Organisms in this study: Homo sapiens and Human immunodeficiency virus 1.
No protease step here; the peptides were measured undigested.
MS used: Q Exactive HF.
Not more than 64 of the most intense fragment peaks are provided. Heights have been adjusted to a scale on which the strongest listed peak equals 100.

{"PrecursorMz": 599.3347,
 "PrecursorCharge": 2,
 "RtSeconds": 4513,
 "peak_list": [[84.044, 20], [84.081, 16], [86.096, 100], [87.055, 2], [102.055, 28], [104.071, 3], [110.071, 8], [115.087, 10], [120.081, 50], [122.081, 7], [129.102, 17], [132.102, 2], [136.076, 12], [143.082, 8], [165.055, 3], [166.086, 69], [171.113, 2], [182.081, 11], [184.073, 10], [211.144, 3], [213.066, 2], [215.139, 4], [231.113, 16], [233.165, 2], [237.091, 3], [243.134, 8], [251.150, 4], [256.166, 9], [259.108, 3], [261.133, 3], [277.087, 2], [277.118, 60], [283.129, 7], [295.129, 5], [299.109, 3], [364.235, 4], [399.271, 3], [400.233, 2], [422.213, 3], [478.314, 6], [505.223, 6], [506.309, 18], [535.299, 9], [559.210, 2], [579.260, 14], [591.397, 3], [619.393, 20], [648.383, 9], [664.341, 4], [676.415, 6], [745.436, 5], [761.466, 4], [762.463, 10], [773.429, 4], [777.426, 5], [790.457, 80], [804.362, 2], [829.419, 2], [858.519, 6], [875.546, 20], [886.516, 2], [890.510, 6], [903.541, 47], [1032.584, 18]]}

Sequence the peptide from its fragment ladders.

The precursor sits at m/z 599.3347 with charge 2+, so the neutral mass is 1196.655 Da.

y ladder (C-terminus first), start = water + proton (19.018):
y1 166.086: +147.068 = F
y2 295.129: +129.043 = E
y(n) 829.419: +534.290 = a gap, not read here
End of the y ladder to MH+: 368.24 = a gap, not read here

b series, N-terminal residue first, counted from a proton (1.007):
b2 143.082: +142.075 = a mass that would fit A + A
b3 256.166: +113.084 = L/I
b5 506.309: +250.143 = a gap (could be H + L/I, in either order)
b6 619.393: +113.084 = L/I
b7 676.415: +57.022 = G
b8 790.457: +114.042 = N
b9 903.541: +113.084 = L/I
b10 1032.584: +129.043 = E
Final b -> MH+ less water: 147.07 = F

b 256.166 plus y 829.419 differs from the neutral mass plus two protons by 113.08 = L/I
b 506.309 plus y 829.419 differs from the neutral mass plus two protons by 137.06 = H

Partial sequence: <gap 142.075>LLHLGNLEF. L stands for leucine or isoleucine, which have the same mass.

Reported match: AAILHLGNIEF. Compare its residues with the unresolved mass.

The gap of 142.075 is AA, calculated 142.074.
Whole peptide: calculated 1196.655 Da, measured 1196.655.

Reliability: 0.99
Peaks accounted for:
- 86.096: imm. L/I
- 790.457: b8
- 166.086: y1
- 277.118: y2-18
- 120.081: imm. F
- 903.541: b9
- 102.055: imm. E
- 619.393: b6
- 875.546: a9
- 84.044: imm. E-18
- 506.309: b5
- 1032.584: b10
- 115.087: a2
- 762.463: a8
- 256.166: b3
- 110.071: imm. H
- 243.134: int. IE
- 143.082: b2
- 676.415: b7
- 478.314: a5
- 295.129: y2
- 773.429: b8-17
- 251.150: int. LH
- 215.139: int. IE-28
- 364.235: int. ILH
- 422.213: int. HLGN
- 591.397: a6
- 171.113: int. LG
- 87.055: imm. N
- 886.516: b9-17
- 829.419: y7